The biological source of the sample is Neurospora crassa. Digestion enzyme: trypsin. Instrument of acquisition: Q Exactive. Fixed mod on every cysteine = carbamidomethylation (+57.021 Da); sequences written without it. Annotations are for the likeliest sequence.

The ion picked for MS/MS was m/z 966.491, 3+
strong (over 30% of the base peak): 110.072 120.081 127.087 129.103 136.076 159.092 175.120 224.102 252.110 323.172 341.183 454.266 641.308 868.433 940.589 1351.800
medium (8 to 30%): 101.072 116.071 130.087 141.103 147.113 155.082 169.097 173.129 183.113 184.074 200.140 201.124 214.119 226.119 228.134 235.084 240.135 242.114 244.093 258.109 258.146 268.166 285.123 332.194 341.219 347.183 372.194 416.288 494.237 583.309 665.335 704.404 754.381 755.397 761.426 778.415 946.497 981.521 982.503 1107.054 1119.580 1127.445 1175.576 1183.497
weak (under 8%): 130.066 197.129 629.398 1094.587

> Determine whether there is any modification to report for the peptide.
Modifications to report: none.

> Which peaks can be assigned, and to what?
| m/z | ion |
|---|---|
| 147.11 | y1 |
| 332.19 | y3 |
| 704.40 | y6 |
| 761.43 | y7 |
| 946.50 | y9 |
| 1175.58 | y11 |
| 252.11 | b2 |
| 494.24 | b4 |
| 641.31 | b5 |
| 754.38 | b6 |
| 868.43 | b7 |
| 981.52 | b8 |
| 1094.59 | b9 |
| 129.10 | y1-H2O |
| 130.09 | y1-NH3 |
| 258.15 | y2-NH3 |
| 235.08 | b2-NH3 |
| 347.18 | b3-H2O |
| 226.12 | internal AGP |
| 341.22 | internal INI |
| 101.07 | immonium Q |
| 110.07 | immonium H |
| 120.08 | immonium F |

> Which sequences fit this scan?
HNLEFINILNENGTLNDNAGPFKGQK [99%]

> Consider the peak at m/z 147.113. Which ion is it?
Assignment for m/z 147.113: y1, i.e. the last residue (K), charge 1+.

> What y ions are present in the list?
y1, y3, y6, y7, y9 and y11.

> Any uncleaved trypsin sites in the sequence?
Yes: after K23 (1 in all).

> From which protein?
Valine--tRNA ligase, mitochondrial (cyt-20, P28350), residues 440 to 465.